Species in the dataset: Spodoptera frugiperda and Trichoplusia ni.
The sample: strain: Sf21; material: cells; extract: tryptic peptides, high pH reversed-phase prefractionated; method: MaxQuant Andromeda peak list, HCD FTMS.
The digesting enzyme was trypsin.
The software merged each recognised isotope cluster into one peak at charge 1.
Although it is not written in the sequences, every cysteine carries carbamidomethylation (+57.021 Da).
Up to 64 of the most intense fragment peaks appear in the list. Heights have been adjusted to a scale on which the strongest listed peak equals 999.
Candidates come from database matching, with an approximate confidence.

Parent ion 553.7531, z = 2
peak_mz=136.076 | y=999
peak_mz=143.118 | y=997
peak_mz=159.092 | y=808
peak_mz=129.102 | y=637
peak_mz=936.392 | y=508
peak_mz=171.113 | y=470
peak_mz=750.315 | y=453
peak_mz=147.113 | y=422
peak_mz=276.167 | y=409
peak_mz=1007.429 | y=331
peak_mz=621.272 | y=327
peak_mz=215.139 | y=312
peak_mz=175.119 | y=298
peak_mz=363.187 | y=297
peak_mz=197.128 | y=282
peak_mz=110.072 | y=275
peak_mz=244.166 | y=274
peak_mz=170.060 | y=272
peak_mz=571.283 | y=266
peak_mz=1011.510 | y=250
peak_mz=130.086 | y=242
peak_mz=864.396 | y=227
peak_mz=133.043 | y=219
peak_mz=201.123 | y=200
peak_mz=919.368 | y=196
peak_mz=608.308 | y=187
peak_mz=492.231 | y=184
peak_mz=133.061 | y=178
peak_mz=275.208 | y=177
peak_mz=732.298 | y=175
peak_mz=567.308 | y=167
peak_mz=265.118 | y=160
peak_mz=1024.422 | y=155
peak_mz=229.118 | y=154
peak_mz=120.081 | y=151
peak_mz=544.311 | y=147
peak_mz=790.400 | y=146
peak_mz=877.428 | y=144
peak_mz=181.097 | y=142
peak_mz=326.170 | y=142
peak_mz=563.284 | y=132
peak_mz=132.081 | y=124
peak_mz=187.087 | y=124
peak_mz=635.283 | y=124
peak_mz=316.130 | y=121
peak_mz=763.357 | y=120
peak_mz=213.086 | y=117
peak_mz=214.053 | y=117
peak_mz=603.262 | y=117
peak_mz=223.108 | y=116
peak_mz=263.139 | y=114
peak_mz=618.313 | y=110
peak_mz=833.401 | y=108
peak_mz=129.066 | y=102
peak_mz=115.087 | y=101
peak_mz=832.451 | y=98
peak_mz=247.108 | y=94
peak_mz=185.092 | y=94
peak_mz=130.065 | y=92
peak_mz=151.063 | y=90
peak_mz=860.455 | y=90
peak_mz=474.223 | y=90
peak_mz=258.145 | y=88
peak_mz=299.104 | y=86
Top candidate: VAWEEESEK, near certain
Elemental formula: C48H71N11O19
Precursor mass error: -1.0 ppm
Share of listed intensity explained: 42%
Backbone bonds with an ion: 7 of 8
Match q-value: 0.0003
Explained peaks: 129.10 -> y1-H2O; 130.09 -> y1-NH3; 143.12 -> a2; 147.11 -> y1; 159.09 -> imm. W; 171.11 -> b2; 258.15 -> y2-H2O; 363.19 -> y3; 474.22 -> y4-H2O; 492.23 -> y4; 603.26 -> y5-H2O; 621.27 -> y5; 732.30 -> y6-H2O; 750.32 -> y6; 919.37 -> y7-NH3; 936.39 -> y7; 1007.43 -> y8